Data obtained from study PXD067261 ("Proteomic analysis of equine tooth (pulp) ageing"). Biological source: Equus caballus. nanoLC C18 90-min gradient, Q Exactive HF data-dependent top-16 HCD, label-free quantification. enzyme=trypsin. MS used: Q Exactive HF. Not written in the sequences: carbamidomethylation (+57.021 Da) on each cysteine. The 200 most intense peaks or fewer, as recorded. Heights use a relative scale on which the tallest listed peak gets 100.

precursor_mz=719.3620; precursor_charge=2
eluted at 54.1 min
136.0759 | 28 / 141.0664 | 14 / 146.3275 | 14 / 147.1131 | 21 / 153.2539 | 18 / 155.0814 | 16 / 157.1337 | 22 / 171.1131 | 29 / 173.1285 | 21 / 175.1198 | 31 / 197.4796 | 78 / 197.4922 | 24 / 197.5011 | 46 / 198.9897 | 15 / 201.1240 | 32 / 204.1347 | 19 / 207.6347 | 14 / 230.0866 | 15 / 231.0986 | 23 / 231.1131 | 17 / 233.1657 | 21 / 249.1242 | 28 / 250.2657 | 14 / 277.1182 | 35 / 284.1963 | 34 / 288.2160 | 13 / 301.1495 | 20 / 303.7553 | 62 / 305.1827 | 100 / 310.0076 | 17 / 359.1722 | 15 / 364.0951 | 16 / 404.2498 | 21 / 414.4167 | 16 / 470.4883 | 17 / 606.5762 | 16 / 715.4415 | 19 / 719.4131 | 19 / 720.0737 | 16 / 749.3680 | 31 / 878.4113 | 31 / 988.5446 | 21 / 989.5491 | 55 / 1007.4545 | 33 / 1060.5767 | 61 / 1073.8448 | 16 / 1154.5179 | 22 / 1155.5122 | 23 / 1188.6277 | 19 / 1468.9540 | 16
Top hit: LGIFEETEDVTGK
ID confidence: 99%
Lower-ranked matches: nothing close
Molecular formula: C63H100N14O24; Calculated mass: 1436.7035 Da; Explained intensity: 28%; Backbone bonds with an ion: 9 of 12; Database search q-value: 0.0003; Source protein: Calcium-transporting ATPase (ATP2A3, A0A3Q2GWH4); Measured neutral mass: 1436.709 Da
Peak identities: 147.1131: y1, 171.1131: b2, 204.1347: y2, 284.1963: b3, 305.1827: y3, 404.2498: y4, 749.3680: y7, 878.4113: y8, 1007.4545: y9, 1154.5179: y10, 1155.5122: y10 isotope